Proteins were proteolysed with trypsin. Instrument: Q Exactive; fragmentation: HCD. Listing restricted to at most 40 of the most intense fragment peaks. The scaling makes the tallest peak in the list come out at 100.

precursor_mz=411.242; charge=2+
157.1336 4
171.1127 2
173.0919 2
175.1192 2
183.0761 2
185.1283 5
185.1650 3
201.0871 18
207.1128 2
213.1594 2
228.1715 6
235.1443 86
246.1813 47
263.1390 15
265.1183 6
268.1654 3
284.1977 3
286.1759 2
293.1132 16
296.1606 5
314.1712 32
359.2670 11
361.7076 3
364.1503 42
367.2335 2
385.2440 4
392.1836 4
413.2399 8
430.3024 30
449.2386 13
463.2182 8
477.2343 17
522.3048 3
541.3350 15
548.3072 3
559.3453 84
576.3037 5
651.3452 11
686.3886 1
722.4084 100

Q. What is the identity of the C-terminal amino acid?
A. K (lysine).

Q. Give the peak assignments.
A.
- 157.1336: int. AI-CO
- 173.0919: int. EA-CO
- 183.0761: int. EA-H2O
- 185.1283: int. AI
- 185.1650: int. IV-CO
- 201.0871: int. EA
- 213.1594: int. IV
- 228.1715: y2-H2O
- 235.1443: a2
- 246.1813: y2
- 263.1390: b2
- 265.1183: int. YE-CO
- 284.1977: int. AIV
- 293.1132: int. YE
- 296.1606: int. EAI-H2O
- 314.1712: int. EAI
- 359.2670: y3
- 361.7076: y6^2+
- 364.1503: int. YEA
- 392.1836: b3
- 413.2399: int. EAIV
- 430.3024: y4
- 463.2182: b4
- 477.2343: int. YEAI
- 541.3350: y5-H2O
- 548.3072: a5
- 559.3453: y5
- 576.3037: b5
- 722.4084: y6

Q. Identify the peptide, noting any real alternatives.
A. VYEAIVK [almost certain]

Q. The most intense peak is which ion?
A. At m/z 722.4084 the ion is y6, which denotes the last 6 residues (YEAIVK), charge 1+.

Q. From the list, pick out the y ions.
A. y2, y3, y4, y5 and y6.

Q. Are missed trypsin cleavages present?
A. Count: 0.